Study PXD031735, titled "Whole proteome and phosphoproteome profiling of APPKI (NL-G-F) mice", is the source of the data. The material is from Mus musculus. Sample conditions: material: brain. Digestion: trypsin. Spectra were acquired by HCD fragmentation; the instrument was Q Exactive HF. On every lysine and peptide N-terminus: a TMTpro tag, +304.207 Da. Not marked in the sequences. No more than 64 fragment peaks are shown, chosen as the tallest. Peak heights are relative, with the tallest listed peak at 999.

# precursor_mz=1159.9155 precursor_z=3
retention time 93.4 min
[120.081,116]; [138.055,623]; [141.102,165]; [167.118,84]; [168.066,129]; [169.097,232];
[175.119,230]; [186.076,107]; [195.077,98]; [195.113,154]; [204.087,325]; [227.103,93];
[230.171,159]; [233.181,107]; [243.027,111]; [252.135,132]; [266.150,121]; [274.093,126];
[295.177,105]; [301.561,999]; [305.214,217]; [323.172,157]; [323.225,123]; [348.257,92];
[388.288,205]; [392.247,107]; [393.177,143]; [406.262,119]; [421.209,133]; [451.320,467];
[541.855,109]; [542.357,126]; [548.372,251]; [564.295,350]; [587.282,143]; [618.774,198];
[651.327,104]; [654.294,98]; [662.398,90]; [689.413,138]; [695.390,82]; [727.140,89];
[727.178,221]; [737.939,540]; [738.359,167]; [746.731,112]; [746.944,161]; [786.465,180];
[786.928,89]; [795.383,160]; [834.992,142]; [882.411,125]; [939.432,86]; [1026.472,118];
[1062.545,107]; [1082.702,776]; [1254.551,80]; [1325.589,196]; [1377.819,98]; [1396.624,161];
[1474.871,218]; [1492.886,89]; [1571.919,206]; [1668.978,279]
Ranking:
  SGDSSGSGSGGGGAAPAFPPPPES(ph)PPALRPK (99%)
Formula: C136[13C]14H236N37[15N]4O51P | Monoisotopic mass: 3476.7223 Da | Mass error: +0.7 ppm | Matched intensity: 55% | Bonds covered: 15 of 30 | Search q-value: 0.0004 | Protein: Voltage-dependent calcium channel beta subunit-associated regulatory protein (Cbarp, Q66L44) | Residues: 455-485 | Protein's organism: Mus musculus
Labelled peaks:
ion	m/z
y1	451.320
y2	548.372
y7	1082.702
y7^2	541.855
y11^2	786.928
b1	392.247
b3	564.295
b4	651.327
b5	738.359
b6	795.383
b7	882.411
b8	939.432
b9	1026.472
b13	1254.551
b14	1325.589
b15	1396.624
y10-98	1377.819
y10-98^2	689.413
y11-98	1474.871
y11-98^2	737.939
y12-98	1571.919
y12-98^2	786.465
y13-98	1668.978
y13-98^2	834.992
internal-AP-28	141.102
internal-PP-28	167.118
internal-AP	169.097
internal-PP	195.113
internal-PE	227.103
internal-PPA	266.150
internal-PPPE	421.209
imm(F)	120.081
cleaved tag	305.214
y7^2+i	542.357